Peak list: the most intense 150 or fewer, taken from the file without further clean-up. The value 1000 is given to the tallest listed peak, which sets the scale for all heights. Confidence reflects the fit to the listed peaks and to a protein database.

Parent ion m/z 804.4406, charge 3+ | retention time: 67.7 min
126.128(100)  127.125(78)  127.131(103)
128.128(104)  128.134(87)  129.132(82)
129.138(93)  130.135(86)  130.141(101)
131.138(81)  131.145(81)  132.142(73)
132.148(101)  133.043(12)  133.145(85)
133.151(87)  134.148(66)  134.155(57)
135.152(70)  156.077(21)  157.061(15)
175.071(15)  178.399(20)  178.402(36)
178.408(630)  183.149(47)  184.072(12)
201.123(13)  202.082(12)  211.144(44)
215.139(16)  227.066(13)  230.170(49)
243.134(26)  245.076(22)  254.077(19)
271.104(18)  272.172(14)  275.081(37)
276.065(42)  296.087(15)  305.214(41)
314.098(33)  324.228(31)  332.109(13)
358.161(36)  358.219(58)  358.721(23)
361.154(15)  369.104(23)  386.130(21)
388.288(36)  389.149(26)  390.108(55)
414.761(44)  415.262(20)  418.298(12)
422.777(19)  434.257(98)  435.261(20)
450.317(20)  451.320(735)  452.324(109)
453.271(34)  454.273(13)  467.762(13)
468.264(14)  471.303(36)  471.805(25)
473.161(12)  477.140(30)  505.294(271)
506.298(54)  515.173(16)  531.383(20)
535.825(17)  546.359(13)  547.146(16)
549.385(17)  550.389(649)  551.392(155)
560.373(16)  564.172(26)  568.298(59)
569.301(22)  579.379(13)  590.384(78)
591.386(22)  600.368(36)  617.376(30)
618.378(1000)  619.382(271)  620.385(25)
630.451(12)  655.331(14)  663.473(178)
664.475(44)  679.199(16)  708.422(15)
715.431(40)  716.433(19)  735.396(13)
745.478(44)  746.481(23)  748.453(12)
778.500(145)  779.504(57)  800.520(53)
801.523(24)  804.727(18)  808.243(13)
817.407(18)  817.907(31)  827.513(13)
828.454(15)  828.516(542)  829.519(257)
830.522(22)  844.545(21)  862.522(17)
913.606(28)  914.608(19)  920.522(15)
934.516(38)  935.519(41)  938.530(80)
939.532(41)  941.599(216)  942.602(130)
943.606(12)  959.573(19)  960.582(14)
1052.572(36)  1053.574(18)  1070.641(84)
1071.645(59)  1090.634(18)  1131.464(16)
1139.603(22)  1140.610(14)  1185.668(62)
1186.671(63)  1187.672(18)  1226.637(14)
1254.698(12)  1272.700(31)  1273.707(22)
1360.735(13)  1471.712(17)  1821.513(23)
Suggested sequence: [+304.2071]-EALPLIEDSSNC[+57.0215]DIVK[+304.2071] (very high)
Modified residues: a TMTpro tag on the N-terminus, carbamidomethylation on C12 and a TMTpro tag on K16 | Calculated mass: 2410.2911 Da | Precursor mass error: +3.7 ppm | Explained intensity: 81% | Bond coverage: 15 of 15 | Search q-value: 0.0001 | Organism: Homo sapiens | Neutral mass: 2410.300 Da
Ions assigned: y1 +K[+304.2071] 451.32 | y2 +V 550.39 | y3 +I 663.47 | y4 +D 778.50 | y5 +C[+57.0215] 938.53 | y6 +N 1052.57 | y7 +S 1139.60 | y8 +S 1226.64 | b1 +[+304.2071]-E 434.26 | b2 +A 505.29 | b3 +L 618.38 | b4 +P 715.43 | b5 +L 828.52 | b6 +I 941.60 | b7 +E 1070.64 | b8 +D 1185.67 | b9 +S 1272.70 | y5-18 920.52 | b3-18 600.37 | b9-18 1254.70 | a3 590.38 | a5 800.52 | a6 913.61 | internal-SS-18 157.06 | internal-SS 175.07 | internal-LP-28 183.15 | internal-SN-18 184.07 | internal-SN 202.08 | internal-LP 211.14 | internal-IE-28 215.14 | internal-ED-18 227.07 | internal-IE 243.13 | internal-ED 245.08 | internal-NC[+57.0215] 275.08 | internal-C[+57.0215]D 276.07 | internal-EDS-18 314.10 | internal-LPL 324.23 | internal-EDS 332.11 | internal-IED 358.16 | internal-C[+57.0215]DI 389.15 | internal-NC[+57.0215]D 390.11 | internal-PLIE 453.27 | internal-SNC[+57.0215]D 477.14 | internal-PLIED 568.30 | internal-PLIEDS 655.33 | immonium C(cam) 133.04 | cleaved tag 305.21 | reporter ion 126.13 | reporter ion 127.13 | reporter ion 127.13 | reporter ion 128.13 | reporter ion 128.13 | reporter ion 129.13 | reporter ion 129.14 | reporter ion 130.14 | reporter ion 130.14 | reporter ion 131.14 | reporter ion 131.15 | reporter ion 132.14 | reporter ion 132.15 | reporter ion 133.15 | reporter ion 133.15 | reporter ion 134.15 | reporter ion 134.16 | reporter ion 135.15 | b1 isotope 435.26 | y1 isotope 452.32 | internal-PLIE isotope 454.27 | b2 isotope 506.30 | y2 isotope 551.39 | internal-PLIED isotope 569.30 | a3 isotope 591.39 | b3 isotope 619.38 | b3 2nd isotope 620.39 | y3 isotope 664.48 | b4 isotope 716.43 | y4 isotope 779.50 | a5 isotope 801.52 | b5 isotope 829.52 | b5 2nd isotope 830.52 | a6 isotope 914.61 | y5 isotope 939.53 | b6 isotope 942.60 | b6 2nd isotope 943.61 | y6 isotope 1053.57 | b7 isotope 1071.65 | y7 isotope 1140.61 | b8 isotope 1186.67 | b8 2nd isotope 1187.67 | b9 isotope 1273.71
Probable co-eluting peptide: [+304.2071]-LLVDVDESTLSPEEQK[+304.2071]/3 at m/z 804.11, with b2 531.38 | y2 579.38 | b3 630.45 | y3 708.42 | b4 745.48 | b5 844.55 | y5 934.52 | b6 959.57

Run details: Sample: Homo sapiens. The proteins were cleaved with trypsin. These are HCD spectra acquired on Orbitrap Fusion Lumos.